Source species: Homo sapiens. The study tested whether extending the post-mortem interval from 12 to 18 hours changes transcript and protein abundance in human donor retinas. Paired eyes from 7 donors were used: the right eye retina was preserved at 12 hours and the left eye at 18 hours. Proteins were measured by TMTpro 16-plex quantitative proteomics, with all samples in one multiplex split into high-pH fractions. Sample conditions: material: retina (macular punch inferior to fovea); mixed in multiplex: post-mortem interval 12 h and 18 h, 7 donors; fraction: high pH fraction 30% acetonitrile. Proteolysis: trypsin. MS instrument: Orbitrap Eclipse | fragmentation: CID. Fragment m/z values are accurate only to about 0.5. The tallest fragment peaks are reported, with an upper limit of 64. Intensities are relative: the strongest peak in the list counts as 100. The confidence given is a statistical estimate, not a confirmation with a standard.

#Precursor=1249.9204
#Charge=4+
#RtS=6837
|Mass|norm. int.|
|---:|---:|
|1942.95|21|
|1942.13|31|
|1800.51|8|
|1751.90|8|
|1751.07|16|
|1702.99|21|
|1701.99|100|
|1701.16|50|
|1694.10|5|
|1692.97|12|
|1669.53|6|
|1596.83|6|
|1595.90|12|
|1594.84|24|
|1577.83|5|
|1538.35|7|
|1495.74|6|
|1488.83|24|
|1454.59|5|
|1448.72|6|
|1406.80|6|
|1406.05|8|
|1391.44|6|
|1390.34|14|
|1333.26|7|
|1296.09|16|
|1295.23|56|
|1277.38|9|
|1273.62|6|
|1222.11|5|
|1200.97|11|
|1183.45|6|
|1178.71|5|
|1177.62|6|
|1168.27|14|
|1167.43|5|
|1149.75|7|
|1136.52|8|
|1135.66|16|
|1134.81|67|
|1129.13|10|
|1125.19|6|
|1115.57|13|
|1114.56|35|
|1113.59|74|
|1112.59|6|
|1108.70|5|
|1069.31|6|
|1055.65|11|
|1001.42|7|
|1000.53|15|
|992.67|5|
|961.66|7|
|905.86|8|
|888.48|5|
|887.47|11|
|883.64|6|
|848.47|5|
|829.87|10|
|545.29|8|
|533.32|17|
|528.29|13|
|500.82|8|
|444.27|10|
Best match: [+304.2071]-LDPQELLPWVVPNNQGIAQEEALHLIDEMDLN[+0.9840]GDK[+304.2071]K[+304.2071] via the M+1 peak [85%]
Chemical formula: C204[13C]21H359N49[15N]6O69S | Matched intensity: 55% | Cleavages seen: 11 of 35 | Protein: Reticulocalbin-2 (RCN2, Q14257) | Position in protein: 247-282 | Order not shown by the fragments: L1-D2, P3-E5, P8-W9, P12-E20, E21-D27, E28-N32, G33-D34
Peaks accounted for: 1113.59 = b7, 1134.81 = y25(3+), 1295.23 = y29(3+), 1701.16 = y25(2+), 1114.56 = b7 13C, 1942.13 = y29(2+), 1594.84 = b11, 1488.83 = y34(3+), 533.32 = b2, 1751.07 = y26(2+), 1000.53 = b6, 528.29 = y4(2+), 887.47 = b5, 1200.97 = y27(3+), 1055.65 = y4, 829.87 = y9(2+), 444.27 = b5(2+), 1800.51 = y27(2+), 1001.42 = b6 13C, 1495.74 = b10, 1669.53 = b27(2+), 883.64 = y2, 1273.62 = b20(2+), 888.48 = b5 13C, 1577.83 = b11-NH3